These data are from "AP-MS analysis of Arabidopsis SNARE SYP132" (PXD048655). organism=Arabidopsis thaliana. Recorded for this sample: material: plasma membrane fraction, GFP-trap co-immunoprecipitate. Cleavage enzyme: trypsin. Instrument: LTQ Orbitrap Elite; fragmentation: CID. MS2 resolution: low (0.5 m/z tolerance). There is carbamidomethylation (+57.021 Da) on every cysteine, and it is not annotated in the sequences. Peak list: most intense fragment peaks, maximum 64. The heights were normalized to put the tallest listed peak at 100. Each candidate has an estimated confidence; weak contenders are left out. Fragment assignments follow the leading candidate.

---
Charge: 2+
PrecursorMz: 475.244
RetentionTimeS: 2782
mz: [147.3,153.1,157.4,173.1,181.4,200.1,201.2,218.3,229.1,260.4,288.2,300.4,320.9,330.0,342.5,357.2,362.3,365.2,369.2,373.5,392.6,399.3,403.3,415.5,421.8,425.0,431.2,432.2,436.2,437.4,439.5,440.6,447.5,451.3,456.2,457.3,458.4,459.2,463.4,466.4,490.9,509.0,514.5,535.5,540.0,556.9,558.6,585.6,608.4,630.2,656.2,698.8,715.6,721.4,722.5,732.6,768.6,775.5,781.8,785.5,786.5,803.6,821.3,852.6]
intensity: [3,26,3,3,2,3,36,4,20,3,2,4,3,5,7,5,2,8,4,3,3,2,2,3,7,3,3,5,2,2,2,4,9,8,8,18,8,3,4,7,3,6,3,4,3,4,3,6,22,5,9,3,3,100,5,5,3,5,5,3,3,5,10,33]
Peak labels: {"y1 +K": 147.3, "y2 +A": 218.3, "y3 +F": 365.2, "y5 +NE": 608.4, "y6 +L": 721.4, "y7 +M": 852.6, "b2 +PM": 229.1, "b4 +LN": 456.2, "b7 +EFA": 803.6, "b7-H2O": 785.5, "b7-NH3": 786.5, "a2": 201.2, "y6 isotope": 722.5}
Match: PMLNEFAK [99%]
Modified residues: none
Formula: C43H68N10O12S
Calculated mass: 948.4739 Da
Intensity explained: 50%
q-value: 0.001
Peptide ends: one end was not made by the enzyme
Stretches of unproven order: none